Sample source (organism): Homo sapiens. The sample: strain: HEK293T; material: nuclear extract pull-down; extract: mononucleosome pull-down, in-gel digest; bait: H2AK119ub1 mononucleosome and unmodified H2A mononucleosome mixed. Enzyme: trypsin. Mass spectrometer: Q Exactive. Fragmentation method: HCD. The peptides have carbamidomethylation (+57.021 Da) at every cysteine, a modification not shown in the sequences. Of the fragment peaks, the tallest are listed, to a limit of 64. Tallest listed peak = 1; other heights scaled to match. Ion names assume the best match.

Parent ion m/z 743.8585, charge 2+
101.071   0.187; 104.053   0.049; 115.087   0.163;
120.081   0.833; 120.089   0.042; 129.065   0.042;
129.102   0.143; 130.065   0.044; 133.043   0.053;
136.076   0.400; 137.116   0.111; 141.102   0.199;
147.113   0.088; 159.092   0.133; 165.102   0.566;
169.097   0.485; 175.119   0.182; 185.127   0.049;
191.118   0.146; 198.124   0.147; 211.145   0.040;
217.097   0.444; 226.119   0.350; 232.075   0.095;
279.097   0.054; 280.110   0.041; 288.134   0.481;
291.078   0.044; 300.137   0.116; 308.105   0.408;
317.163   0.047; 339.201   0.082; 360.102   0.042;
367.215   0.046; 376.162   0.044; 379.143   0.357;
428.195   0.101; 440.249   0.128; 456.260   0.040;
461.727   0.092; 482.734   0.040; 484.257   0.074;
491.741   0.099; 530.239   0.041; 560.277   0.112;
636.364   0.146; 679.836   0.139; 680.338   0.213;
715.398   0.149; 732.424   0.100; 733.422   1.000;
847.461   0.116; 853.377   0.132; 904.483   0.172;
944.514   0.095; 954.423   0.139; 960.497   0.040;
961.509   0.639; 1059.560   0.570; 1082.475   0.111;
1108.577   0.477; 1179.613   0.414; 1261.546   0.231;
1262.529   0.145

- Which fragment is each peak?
  185.127 is y1, 339.201 is y3, 440.249 is y4, 636.364 is y6, 733.422 is y7, 367.215 is y7(2+), 847.461 is y8, 904.483 is y9, 961.509 is y10, 1108.577 is y11, 1179.613 is y12, 308.105 is b2, 379.143 is b3, 280.110 is a2, 232.075 is int CA, 376.162 is int FGGN, 120.081 is F immonium, 133.043 is C(cam) immonium

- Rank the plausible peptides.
  FCAFGGNPPVTGPR[Label:13C(6)15N(4)], confident

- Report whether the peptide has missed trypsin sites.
  No site was missed.